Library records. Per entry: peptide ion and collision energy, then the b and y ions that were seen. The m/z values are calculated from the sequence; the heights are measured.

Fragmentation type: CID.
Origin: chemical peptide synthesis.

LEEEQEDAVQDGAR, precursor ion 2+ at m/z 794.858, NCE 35
243.13, 5 b2
246.16, 1 y2
303.18, 20 y3
358.69, 1 y7++
372.18, 8 b3
416.20, 1 y8++
418.20, 28 y4
501.22, 13 b4
544.75, 1 y10++
546.26, 100 y5
609.27, 1 y11++
629.28, 17 b5
645.33, 49 y6
673.79, 21 y12++
716.37, 33 y7
738.32, 4 y13++
758.32, 21 b6
831.40, 60 y8
873.35, 18 b7
944.38, 24 b8
960.44, 52 y9
1043.45, 50 b9
1088.50, 36 y10
1171.51, 18 b10
1217.54, 19 y11
1286.54, 13 b11
1343.56, 2 b12
1346.58, 11 y12
1414.60, 8 b13
1475.62, 1 y13

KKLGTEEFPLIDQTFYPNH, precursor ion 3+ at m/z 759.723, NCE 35
257.20, 1 b2
270.12, 3 y2
329.20, 1 b6++
339.16, 1 y5++
367.17, 34 y3
370.28, 1 b3
393.72, 1 b7++
427.30, 1 b4
453.71, 3 y7++
467.26, 3 b8++
511.22, 1 y8++
515.78, 4 b9++
528.35, 2 b5
530.24, 35 y4
567.76, 2 y9++
572.32, 35 b10++
624.31, 1 y10++
628.87, 81 b11++
657.39, 5 b6
672.83, 20 y11++
677.30, 41 y5
686.38, 73 b12++
746.37, 7 y12++
750.41, 38 b13++
778.35, 32 y6
786.44, 11 b7
800.93, 29 b14++
810.89, 1 y13++
874.47, 62 b15++
875.41, 12 y14++
906.41, 17 y7
925.93, 1 y15++
933.50, 33 b8
954.44, 1 y16++
956.00, 100 b16++
1004.52, 10 b17++
1010.99, 3 y17++
1021.44, 47 y8
1030.56, 1 b9
1061.55, 30 b18++
1075.03, 3 y18++
1134.52, 18 y9
1143.64, 11 b10
1247.61, 3 y10
1256.72, 10 b11
1344.66, 5 y11
1371.75, 5 b12
1491.73, 1 y12
1499.81, 1 b13
1600.86, 1 b14

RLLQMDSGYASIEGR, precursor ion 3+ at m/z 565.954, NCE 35
175.12, 3 y1
181.10, 1 y3++
232.14, 20 y2
237.64, 1 y4++
256.17, 2 b4++
270.19, 1 b2
281.15, 5 y5++
316.67, 14 y6++
321.69, 1 b5++
361.18, 51 y3
379.20, 3 b6++
383.28, 4 b3
398.20, 11 y7++
422.72, 12 b7++
426.71, 5 y8++
451.23, 11 b8++
470.23, 6 y9++
474.27, 39 y4
511.34, 15 b4
527.74, 4 y10++
532.76, 100 b9++
561.30, 56 y5
593.26, 3 y11++
611.80, 59 b11++
632.34, 68 y6
642.38, 4 b5
657.29, 4 y12++
668.34, 30 b12++
713.84, 2 y13++
732.86, 51 b13++
757.40, 10 b6
761.37, 10 b14++
770.38, 1 y14++
795.40, 10 y7
844.43, 6 b7
852.42, 6 y8
901.46, 15 b8
939.45, 2 y9
1054.48, 1 y10
1064.52, 10 b9
1135.56, 2 b10
1222.59, 1 b11

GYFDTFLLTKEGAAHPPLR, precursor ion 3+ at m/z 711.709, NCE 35
221.09, 3 b2
241.66, 1 y4++
288.20, 1 y2
310.19, 6 y5++
345.71, 1 y6++
368.16, 4 b3
381.22, 1 y7++
385.26, 3 y3
409.74, 10 y8++
474.26, 3 y9++
482.31, 68 y4
483.19, 23 b4
538.30, 9 y10++
584.24, 6 b5
588.83, 13 y11++
619.37, 15 y5
645.37, 21 y12++
658.33, 2 b11++
686.84, 6 b12++
690.40, 8 y6
701.91, 30 y13++
722.36, 4 b13++
731.30, 4 b6
757.88, 4 b14++
761.44, 3 y7
775.45, 31 y14++
818.46, 7 y8
825.97, 1 y15++
826.41, 100 b15++
844.39, 5 b7
874.94, 8 b16++
957.02, 73 y17++
957.47, 73 b8
1038.55, 6 y18++
1058.52, 3 b9
1075.60, 1 y10
1176.65, 1 y11
1186.61, 1 b10
1289.73, 1 y12
1315.66, 3 b11
1372.68, 1 b12
1443.72, 1 b13
1514.75, 5 b14

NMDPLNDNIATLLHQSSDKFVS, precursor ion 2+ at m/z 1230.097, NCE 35
361.12, 1 b3
458.17, 1 b4
480.28, 2 y4
571.25, 1 b5
595.31, 1 y5
681.36, 1 y12++
682.34, 1 y6
685.30, 1 b6
769.37, 3 y7
773.42, 1 y14++
800.32, 3 b7
830.44, 1 y15++
845.91, 1 b15++
897.43, 3 y8
914.37, 1 b8
944.97, 1 y17++
990.46, 1 b18++
1027.45, 4 b9
1034.49, 14 y9
1050.04, 100 y19++
1054.51, 2 b19++
1098.49, 3 b10
1107.56, 11 y20++
1128.04, 15 b20++
1147.57, 10 y10
1173.08, 3 y21++
1177.58, 44 b21++
1199.54, 3 b11
1260.66, 4 y11
1312.62, 2 b12
1361.71, 5 y12
1425.70, 2 b13
1432.74, 9 y13
1545.83, 3 y14
1562.76, 4 b14
1659.87, 8 y15
1690.82, 3 b15
1774.90, 2 y16
1777.85, 1 b16
1864.89, 1 b17
1888.94, 1 y17
1979.91, 2 b18

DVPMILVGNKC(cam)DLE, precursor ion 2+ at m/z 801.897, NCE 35
261.14, 3 y2
312.16, 1 b3
376.17, 3 y3
418.18, 1 y7++
443.20, 3 b4
467.72, 1 y8++
524.26, 10 y9++
534.30, 1 b10++
536.20, 4 y4
556.28, 11 b5
580.80, 1 y10++
614.31, 3 b11++
646.32, 2 y11++
664.30, 7 y5
669.36, 15 b6
671.83, 37 b12++
694.85, 62 y12++
728.37, 100 b13++
744.38, 5 y13++
768.43, 23 b7
778.34, 11 y6
825.45, 6 b8
835.36, 31 y7
934.43, 14 y8
939.50, 4 b9
1047.51, 11 y9
1067.59, 5 b10
1160.60, 2 y10
1227.62, 5 b11
1291.64, 1 y11
1342.65, 13 b12
1388.69, 1 y12
1455.73, 3 b13

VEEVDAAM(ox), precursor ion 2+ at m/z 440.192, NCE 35
166.05, 100 y1
229.12, 26 b2
237.09, 48 y2
308.13, 41 y3
358.16, 38 b3
423.15, 99 y4
457.23, 44 b4
522.22, 60 y5
572.26, 36 b5
643.29, 61 b6
651.27, 24 y6
714.33, 91 b7
780.31, 1 y7

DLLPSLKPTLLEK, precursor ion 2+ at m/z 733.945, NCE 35
229.12, 5 b2
276.16, 1 y2
342.20, 3 b3
350.72, 1 y6++
384.24, 1 b7++
389.24, 2 y3
414.76, 1 y7++
439.26, 1 b4
471.31, 1 y8++
483.29, 1 b9++
502.32, 2 y4
514.82, 2 y9++
526.29, 1 b5
563.35, 100 y10++
596.37, 1 b11++
603.37, 1 y5
619.89, 14 y11++
639.37, 1 b6
676.43, 11 y12++
700.42, 12 y6
767.47, 1 b7
828.52, 7 y7
864.52, 1 b8
941.60, 3 y8
965.57, 2 b9
1028.64, 4 y9
1078.65, 1 b10
1125.69, 40 y10
1191.73, 2 b11
1238.77, 3 y11
1320.78, 3 b12

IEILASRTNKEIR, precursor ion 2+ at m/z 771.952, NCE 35
243.13, 6 b2
288.20, 36 y2
356.22, 6 b3
392.24, 1 b7++
417.25, 2 y3
458.77, 1 y7++
469.30, 1 b4
499.79, 1 b9++
502.29, 1 y8++
537.80, 1 y9++
540.34, 3 b5
545.34, 3 y4
563.83, 12 b10++
594.35, 37 y10++
627.37, 1 b6
628.35, 7 b11++
650.89, 100 y11++
659.38, 4 y5
684.90, 17 b12++
715.41, 4 y12++
760.43, 5 y6
783.47, 3 b7
884.52, 4 b8
916.53, 1 y7
998.56, 5 b9
1003.56, 1 y8
1074.60, 1 y9
1126.66, 19 b10
1187.69, 1 y10
1255.70, 53 b11
1300.77, 1 y11
1368.78, 33 b12

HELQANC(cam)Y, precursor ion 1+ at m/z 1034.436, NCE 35
342.11, 9 y2
380.19, 8 b3
456.15, 10 y3
508.25, 45 b4
527.19, 10 y4
579.29, 61 b5
655.25, 21 y5
693.33, 81 b6
768.33, 55 y6
853.36, 100 b7
897.38, 6 y7

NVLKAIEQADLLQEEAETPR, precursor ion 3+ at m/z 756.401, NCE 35
214.12, 1 b2
272.17, 23 y2
320.21, 2 b6++
327.20, 3 b3
373.22, 47 y3
416.20, 1 y7++
455.30, 2 b4
480.23, 6 y8++
484.28, 12 b9++
502.26, 18 y4
526.33, 5 b5
536.77, 6 y9++
541.80, 9 b10++
573.30, 16 y5
593.31, 2 y10++
598.34, 24 b11++
639.42, 9 b6
654.88, 18 b12++
686.34, 5 y12++
702.34, 14 y6
718.91, 10 b13++
768.46, 5 b7
783.43, 28 b14++
814.89, 2 y14++
831.38, 14 y7
883.47, 34 b16++
896.52, 2 b8
906.95, 2 y16++
947.99, 100 b17++
959.44, 16 y8
967.56, 6 b9
971.00, 2 y17++
1027.54, 4 y18++
1047.04, 2 b19++
1072.53, 2 y9
1077.08, 1 y19++
1082.58, 11 b10
1195.67, 11 b11
1300.64, 1 y11
1308.75, 11 b12
1371.68, 1 y12
1436.81, 1 b13
1565.85, 1 b14

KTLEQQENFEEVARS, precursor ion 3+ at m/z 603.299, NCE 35
216.63, 1 y4++
230.15, 2 b2
262.15, 16 y2
281.15, 2 y5++
300.67, 1 b5++
333.19, 48 y3
343.23, 5 b3
345.67, 5 y6++
364.70, 2 b6++
419.21, 17 y7++
429.22, 9 b7++
432.26, 58 y4
472.28, 23 b4
476.23, 6 y8++
486.24, 22 b8++
540.75, 7 y9++
559.78, 82 b9++
561.30, 100 y5
624.30, 48 b10++
668.81, 11 y11++
688.82, 64 b11++
690.34, 73 y6
728.39, 11 b6
733.33, 6 y12++
738.35, 43 b12++
773.87, 19 b13++
789.87, 4 y13++
837.41, 20 y7
840.40, 1 y14++
851.92, 51 b14++
857.44, 13 b7
951.45, 9 y8
971.48, 20 b8
1080.50, 2 y9
1118.55, 10 b9
1208.55, 1 y10
1247.59, 2 b10
1376.63, 1 b11